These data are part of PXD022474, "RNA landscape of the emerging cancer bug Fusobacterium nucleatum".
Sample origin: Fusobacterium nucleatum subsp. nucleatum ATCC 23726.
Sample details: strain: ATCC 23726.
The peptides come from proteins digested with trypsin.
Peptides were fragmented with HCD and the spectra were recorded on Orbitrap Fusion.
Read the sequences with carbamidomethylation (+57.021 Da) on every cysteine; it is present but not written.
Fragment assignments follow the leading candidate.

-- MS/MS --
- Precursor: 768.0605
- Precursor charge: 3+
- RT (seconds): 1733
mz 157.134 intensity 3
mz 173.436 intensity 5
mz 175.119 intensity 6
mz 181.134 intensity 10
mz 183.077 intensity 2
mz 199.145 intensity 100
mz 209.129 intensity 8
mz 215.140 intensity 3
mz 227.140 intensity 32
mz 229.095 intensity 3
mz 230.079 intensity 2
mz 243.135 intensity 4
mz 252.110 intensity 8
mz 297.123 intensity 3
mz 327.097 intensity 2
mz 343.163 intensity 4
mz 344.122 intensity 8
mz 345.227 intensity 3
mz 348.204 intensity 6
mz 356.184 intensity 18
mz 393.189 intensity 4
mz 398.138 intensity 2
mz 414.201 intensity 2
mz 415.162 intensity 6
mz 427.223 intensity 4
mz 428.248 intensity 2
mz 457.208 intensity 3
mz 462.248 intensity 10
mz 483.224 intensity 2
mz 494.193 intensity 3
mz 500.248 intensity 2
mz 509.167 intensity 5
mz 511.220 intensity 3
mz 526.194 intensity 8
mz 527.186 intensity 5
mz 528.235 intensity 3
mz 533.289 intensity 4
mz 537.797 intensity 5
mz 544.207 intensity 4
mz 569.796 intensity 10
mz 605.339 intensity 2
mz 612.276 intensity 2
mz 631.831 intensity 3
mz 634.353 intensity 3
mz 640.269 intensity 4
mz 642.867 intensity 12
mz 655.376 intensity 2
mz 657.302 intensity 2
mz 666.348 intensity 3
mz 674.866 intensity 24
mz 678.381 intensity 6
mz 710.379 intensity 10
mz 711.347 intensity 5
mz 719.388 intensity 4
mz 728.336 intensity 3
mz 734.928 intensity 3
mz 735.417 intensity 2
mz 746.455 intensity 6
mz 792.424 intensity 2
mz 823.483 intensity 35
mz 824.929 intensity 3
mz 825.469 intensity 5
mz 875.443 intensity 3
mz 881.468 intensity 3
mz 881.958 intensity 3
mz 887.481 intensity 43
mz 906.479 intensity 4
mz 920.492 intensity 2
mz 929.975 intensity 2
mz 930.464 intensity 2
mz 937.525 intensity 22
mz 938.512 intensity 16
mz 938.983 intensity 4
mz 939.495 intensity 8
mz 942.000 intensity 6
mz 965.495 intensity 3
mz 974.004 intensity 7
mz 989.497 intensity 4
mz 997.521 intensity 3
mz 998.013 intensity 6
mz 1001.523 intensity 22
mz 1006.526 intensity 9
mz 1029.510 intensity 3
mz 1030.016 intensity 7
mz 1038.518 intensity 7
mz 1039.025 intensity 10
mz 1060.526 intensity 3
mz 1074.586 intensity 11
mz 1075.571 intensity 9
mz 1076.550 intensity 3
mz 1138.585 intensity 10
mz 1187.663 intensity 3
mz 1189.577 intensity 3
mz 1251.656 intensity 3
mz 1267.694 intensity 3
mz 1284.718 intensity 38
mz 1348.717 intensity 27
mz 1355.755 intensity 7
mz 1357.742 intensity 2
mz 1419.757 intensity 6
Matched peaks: y1 at 175.119, y3 at 345.227, y5 at 605.339, y6 at 719.388, y8 at 887.481, y9 at 1001.523, y10 at 1138.585, y10++ at 569.796, y11 at 1251.656, y12 at 1348.717, y12++ at 674.866, y13 at 1419.757, y13++ at 710.379, y16++ at 881.468, y18++ at 974.004, y19++ at 1038.518, b2 at 227.140, b3 at 356.184, b4 at 427.223, y8-CH4SO at 823.483, y9-CH4SO at 937.525, y10-CH4SO at 1074.586, y10-CH4SO++ at 537.797, y11-CH4SO at 1187.663, y12-CH4SO at 1284.718, y12-CH4SO++ at 642.867, y12-NH3++ at 666.348, y13-CH4SO at 1355.755, y13-CH4SO++ at 678.381, y17-NH3++ at 929.975, y18-CH4SO++ at 942.000, y18-NH3++ at 965.495, y19-CH4SO++ at 1006.526, y19-H2O++ at 1029.510, y19-NH3++ at 1030.016, b2-H2O at 209.129, a2 at 199.145, int(IE-CO) at 215.140, int(NN) at 229.095, int(ND) at 230.079, int(IE) at 243.135, int(HN) at 252.110, int(NDL) at 343.163, int(NND) at 344.122, int(PLH) at 348.204, int(NDLA) at 414.201, int(NNDL) at 457.208, int(PLHN) at 462.248, y19++ 13C at 1039.025
Top candidate: (+42.01)-AIEANNDLAPLHNPANLM(+15.99)GIR [85%]
PTMs: acetylation on the N-terminus and oxidation on M18; Calculated mass: 2301.1536 Da; Matched intensity: 74%; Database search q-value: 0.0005; Protein: Acetate kinase (ackA, Q8RED7); Location: 113-133; Protein's organism: Fusobacterium nucleatum; Precursor neutral mass: 2301.160 Da